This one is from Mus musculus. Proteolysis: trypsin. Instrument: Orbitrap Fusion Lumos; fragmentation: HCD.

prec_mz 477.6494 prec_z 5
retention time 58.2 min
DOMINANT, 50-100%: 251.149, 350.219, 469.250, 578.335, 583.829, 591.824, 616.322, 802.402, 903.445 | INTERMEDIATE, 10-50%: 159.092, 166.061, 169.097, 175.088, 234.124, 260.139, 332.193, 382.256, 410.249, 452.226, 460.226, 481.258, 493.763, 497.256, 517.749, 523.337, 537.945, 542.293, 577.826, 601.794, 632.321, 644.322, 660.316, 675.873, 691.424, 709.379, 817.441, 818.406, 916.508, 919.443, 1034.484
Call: LHVM(+15.99)YIGRPVPAMTWFHGQK
Certainty: 0.99
Modifications: oxidation on M4
Molecular formula: C111H166N30O25S2
Theoretical neutral mass: 2383.2082 Da
Mass error: +1.0 ppm
Share of listed intensity explained: 69%
Cleavages seen: 14 of 19
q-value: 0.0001
Source protein: Titin (Ttn, A2ASS6)
Position in protein: 32437-32456
Organism: Mus musculus
Observed mass: 2383.211 Da
Annotated peaks: 159.092 imm W; 169.097 int PA; 251.149 b2; 332.193 y3; 350.219 b3; 410.249 int GRPV; 452.226 y7++; 469.250 y4; 493.763 b8++; 497.256 b4; 517.749 y8++; 537.945 y14+++; 542.293 b9++; 591.824 b10++; 601.794 y10++; 616.322 y5; 632.321 a5; 660.316 b5; 675.873 b12++; 802.402 y6; 903.445 y7; 1034.484 y8